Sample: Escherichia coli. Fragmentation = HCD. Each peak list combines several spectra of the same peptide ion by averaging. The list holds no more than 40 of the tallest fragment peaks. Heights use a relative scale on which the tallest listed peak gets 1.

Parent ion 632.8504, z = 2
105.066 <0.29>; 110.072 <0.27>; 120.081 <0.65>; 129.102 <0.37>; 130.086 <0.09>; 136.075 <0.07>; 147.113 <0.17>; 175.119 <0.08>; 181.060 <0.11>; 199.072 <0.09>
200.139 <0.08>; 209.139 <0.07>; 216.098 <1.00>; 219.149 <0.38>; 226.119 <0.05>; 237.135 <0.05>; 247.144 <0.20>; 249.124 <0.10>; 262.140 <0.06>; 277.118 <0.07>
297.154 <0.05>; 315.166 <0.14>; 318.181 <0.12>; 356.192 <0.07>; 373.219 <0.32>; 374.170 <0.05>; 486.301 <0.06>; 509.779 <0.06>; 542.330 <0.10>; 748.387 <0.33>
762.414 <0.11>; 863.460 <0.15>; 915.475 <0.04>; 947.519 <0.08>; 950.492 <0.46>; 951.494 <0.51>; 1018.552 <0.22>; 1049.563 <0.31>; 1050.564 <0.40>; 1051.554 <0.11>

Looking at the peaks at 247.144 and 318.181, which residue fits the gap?
The residue mass of alanine (A) is 71.037, which matches the gap of 71.037.

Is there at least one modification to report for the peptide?
Nope.

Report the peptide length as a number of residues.
Its length is 11 residues.

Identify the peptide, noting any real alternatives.
FVAAKPFELDK
Estimated confidence: secure, 99%

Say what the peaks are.
immonium F at 120.081 | y1-18 at 129.102 | y1-17 at 130.086 | y1 at 147.113 | a2 at 219.149 | b2 at 247.144 | y2 at 262.140 | b3 at 318.181 | int. KPF at 373.219 | int. PFE at 374.170 | y9^2+ at 509.779 | y6 at 748.387 | y8 at 947.519 | y9 at 1018.552

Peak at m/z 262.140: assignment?
m/z 262.140 is identified as y2, representing the last 2 residues (DK), charge 1+.

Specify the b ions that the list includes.
b2 and b3.

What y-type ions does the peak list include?
y1, y2, y6, y8 and y9.

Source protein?
Trimethylamine-N-oxide reductase 1 (torA, P33225), residues 71 to 81.